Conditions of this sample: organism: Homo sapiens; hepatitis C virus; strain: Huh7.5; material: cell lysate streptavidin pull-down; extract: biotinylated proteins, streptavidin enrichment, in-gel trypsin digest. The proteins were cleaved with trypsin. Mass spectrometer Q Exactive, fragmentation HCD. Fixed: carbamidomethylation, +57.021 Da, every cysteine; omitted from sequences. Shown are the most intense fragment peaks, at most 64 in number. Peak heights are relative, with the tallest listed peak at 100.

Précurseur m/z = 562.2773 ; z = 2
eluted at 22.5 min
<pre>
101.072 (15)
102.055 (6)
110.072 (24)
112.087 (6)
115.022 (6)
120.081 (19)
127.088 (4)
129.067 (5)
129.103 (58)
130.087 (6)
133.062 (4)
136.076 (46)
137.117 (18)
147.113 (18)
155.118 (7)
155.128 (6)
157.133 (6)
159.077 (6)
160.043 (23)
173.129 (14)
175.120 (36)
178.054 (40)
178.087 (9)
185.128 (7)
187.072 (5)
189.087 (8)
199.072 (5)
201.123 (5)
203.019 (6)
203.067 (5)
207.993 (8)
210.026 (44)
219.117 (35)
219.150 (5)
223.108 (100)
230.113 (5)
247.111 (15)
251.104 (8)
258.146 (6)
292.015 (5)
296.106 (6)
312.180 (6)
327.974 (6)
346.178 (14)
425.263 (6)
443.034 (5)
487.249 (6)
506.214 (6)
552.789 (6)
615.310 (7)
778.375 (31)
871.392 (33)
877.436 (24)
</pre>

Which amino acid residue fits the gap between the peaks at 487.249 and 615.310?
Measured gap 128.061 versus residue mass 128.059: a match to glutamine (Q).

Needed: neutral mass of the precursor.
1122.540 Da, which is the difference m/z − 1.00728 multiplied by 2.

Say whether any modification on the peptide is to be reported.
The answer is yes: oxidation on M1 and a heavy SILAC label on R10.

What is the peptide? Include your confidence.
- M(ox)VVYQGGTSR(+10) (high)

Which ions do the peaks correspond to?
* 185.128 = y1+
* 487.249 = y5+
* 615.310 = y6+
* 778.375 = y7+
* 877.436 = y8+
* 247.111 = b2+
* 346.178 = b3+
* 219.117 = a2+
* 101.072 = imm. Q
* 136.076 = imm. Y

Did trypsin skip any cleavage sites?
No site was missed.

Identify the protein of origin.
Villin-1 (VIL1, P09327, Homo sapiens), residues 496 to 505.

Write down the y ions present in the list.
y1, y5, y6, y7 and y8.

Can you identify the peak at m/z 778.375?
The m/z 778.375 peak is y7+, meaning the last 7 residues (YQGGTSR), charge 1+.